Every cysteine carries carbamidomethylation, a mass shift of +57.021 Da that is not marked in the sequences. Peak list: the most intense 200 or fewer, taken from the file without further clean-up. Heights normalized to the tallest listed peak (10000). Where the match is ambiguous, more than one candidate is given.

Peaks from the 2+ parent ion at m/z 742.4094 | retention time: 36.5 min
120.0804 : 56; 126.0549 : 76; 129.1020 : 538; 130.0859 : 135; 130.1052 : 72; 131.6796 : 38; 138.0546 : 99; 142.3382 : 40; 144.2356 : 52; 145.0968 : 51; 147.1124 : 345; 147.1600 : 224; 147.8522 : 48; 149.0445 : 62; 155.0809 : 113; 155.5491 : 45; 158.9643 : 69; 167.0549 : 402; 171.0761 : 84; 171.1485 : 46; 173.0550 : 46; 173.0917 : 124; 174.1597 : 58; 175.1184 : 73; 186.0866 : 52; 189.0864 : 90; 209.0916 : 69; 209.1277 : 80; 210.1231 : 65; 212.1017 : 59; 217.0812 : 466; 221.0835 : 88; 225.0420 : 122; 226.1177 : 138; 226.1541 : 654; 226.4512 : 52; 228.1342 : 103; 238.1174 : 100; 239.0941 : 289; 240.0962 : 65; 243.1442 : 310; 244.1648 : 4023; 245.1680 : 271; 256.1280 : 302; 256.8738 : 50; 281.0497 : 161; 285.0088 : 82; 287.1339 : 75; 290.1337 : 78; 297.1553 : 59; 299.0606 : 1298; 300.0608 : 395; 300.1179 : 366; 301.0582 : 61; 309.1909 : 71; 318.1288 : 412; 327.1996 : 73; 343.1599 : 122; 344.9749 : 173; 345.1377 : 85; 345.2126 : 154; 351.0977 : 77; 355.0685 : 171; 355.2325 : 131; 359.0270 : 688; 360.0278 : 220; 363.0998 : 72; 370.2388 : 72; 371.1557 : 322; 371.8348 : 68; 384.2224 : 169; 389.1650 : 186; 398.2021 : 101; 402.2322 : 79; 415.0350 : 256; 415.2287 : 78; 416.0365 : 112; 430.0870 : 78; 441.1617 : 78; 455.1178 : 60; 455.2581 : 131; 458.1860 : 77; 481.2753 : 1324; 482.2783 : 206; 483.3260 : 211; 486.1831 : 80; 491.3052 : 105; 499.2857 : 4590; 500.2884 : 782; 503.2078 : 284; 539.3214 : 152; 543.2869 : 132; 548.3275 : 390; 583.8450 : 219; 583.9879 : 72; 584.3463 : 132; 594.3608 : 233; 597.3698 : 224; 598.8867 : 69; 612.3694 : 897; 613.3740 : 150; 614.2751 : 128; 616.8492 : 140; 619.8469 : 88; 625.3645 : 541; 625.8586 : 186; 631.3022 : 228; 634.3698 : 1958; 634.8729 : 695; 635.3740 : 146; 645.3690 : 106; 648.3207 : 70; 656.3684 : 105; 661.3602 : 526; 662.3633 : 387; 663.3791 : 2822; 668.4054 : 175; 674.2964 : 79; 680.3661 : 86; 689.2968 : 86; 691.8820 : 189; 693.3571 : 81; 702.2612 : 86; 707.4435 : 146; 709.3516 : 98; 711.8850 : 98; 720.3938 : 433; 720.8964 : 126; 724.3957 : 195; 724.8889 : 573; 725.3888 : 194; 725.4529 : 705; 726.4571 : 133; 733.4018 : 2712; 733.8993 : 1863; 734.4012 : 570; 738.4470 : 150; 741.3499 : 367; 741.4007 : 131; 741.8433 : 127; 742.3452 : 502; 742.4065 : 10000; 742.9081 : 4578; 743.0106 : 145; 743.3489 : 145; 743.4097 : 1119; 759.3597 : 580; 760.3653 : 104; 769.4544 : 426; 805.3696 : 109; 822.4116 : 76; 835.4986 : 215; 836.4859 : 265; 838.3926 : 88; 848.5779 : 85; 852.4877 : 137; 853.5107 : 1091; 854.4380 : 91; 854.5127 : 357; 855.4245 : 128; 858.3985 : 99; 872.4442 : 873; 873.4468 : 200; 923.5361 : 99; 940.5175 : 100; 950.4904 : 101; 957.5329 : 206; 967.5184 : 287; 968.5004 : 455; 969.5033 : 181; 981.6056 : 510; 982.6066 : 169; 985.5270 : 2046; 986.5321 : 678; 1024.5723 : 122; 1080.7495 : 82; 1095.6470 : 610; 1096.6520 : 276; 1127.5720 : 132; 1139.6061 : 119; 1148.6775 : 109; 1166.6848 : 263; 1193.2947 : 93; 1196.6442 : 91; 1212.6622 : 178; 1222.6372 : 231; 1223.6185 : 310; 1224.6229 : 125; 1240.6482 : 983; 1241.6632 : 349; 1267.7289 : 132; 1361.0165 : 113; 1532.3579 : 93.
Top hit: TDTANKQLLPGTPK, 99%
Modifications: none | Formula: C64H110N18O22 | Theoretical neutral mass: 1482.8042 Da | Precursor error: +0.0 ppm | Cleavages seen: 13 of 13 | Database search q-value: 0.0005 | Measured neutral mass: 1482.804 Da
Peak identities: 129.1020 y1-H2O, 130.0859 y1-NH3, 130.1052 y1-H2O 13C, 145.0968 internal TA-CO, 147.1124 y1, 155.0809 internal PG, 173.0917 internal TA, 186.0866 internal AN, 189.0864 a2, 217.0812 b2, 226.1541 y2-H2O, 238.1174 internal PGT-H2O, 243.1442 internal NK, 244.1648 y2, 245.1680 y2 13C, 256.1280 internal PGT, 287.1339 internal TAN, 290.1337 a3, 300.1179 b3-H2O, 318.1288 b3, 327.1996 y3-H2O, 345.2126 y3, 355.2325 internal QLL, 371.1557 b4-H2O, 384.2224 y4-H2O, 389.1650 b4, 402.2322 y4, 415.2287 internal TANK, 481.2753 y5-H2O, 482.2783 y5-H2O 13C, 483.3260 internal KQLL, 486.1831 b5-NH3, 491.3052 y9(2+), 499.2857 y5, 500.2884 y5 13C, 503.2078 b5, 539.3214 y10-H2O(2+), 548.3275 y10(2+), 583.8450 y11(2+), 584.3463 y11(2+) 13C, 594.3608 y6-H2O, 612.3694 y6, 613.3740 y6 13C, 614.2751 b6-NH3, 625.3645 y12-H2O(2+), 625.8586 y12-NH3(2+), 631.3022 b6, 634.3698 y12(2+), 634.8729 y12(2+) 13C, 635.3740 y12(2+) 13C2, 691.8820 y13(2+), 707.4435 y7-H2O, 725.4529 y7, 726.4571 y7 13C, 733.4018 parent-H2O(2+), 733.8993 parent-H2O(2+) 13C, 734.4012 parent-H2O(2+) 13C2, 742.4065 parent(2+), 742.9081 parent(2+) 13C, 743.4097 parent(2+) 13C2, 759.3597 b7, 760.3653 b7 13C, 835.4986 y8-H2O, 836.4859 y8-NH3, 853.5107 y8, 854.4380 b8-H2O, 854.5127 y8 13C, 855.4245 b8-NH3, 872.4442 b8, 873.4468 b8 13C, 957.5329 a9, 967.5184 b9-H2O, 968.5004 b9-NH3, 969.5033 b9-NH3 13C, 981.6056 y9, 982.6066 y9 13C, 985.5270 b9, 986.5321 b9 13C, 1095.6470 y10, 1096.6520 y10 13C, 1139.6061 b11, 1148.6775 y11-H2O, 1166.6848 y11, 1222.6372 b12-H2O, 1223.6185 b12-NH3, 1224.6229 b12-NH3 13C, 1240.6482 b12, 1267.7289 y12

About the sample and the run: Experimental condition: organism: Lactiplantibacillus plantarum; strain: PCM 2675; material: extracellular vesicles; medium: MRS agar. The proteins had been digested by trypsin. Instrument | Q Exactive HF.